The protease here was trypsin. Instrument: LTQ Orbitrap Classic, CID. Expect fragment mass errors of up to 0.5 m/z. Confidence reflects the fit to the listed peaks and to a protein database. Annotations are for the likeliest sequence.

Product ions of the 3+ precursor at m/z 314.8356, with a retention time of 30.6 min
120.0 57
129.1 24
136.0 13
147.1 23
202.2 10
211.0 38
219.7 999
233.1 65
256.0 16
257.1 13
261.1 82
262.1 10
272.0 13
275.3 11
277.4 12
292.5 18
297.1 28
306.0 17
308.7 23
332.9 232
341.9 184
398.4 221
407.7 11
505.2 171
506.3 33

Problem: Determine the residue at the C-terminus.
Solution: The residue is lysine (K).

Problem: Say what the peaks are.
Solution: y1-H2O = 129.1, y1 = 147.1, y3++ = 219.7, a2 = 233.1, b2 = 261.1, y5-H2O++ = 332.9, y5++ = 341.9, y6++ = 398.4, b4 = 505.2, b4 13C = 506.3

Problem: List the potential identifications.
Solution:
- FLEDYKK - very strong

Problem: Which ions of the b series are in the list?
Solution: b2 and b4.